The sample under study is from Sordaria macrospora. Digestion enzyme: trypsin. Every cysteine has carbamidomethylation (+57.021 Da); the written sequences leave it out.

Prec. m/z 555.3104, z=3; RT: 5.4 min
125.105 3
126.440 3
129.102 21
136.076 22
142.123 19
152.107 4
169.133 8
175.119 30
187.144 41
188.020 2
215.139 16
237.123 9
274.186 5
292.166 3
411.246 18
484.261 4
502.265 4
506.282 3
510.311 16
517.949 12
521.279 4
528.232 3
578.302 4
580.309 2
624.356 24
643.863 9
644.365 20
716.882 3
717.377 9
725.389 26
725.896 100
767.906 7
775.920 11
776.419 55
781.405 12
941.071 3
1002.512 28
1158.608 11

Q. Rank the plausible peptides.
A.
  LTYKRPGSHNVHVR (prob. 0.99)

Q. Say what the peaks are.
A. 187.14 a2, 175.12 y1, 1002.51 y9, 725.39 y12²⁺, 624.36 y5, 136.08 Y immonium, 411.25 y3, 510.31 y4, 215.14 b2, 1158.61 y10, 775.92 y13²⁺, 643.86 y11²⁺, 274.19 y2, 716.88 y12-NH3²⁺, 292.17 internal YK

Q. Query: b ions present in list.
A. b2.

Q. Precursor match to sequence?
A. A theoretical m/z of 555.3095 puts the error at +1.6 ppm.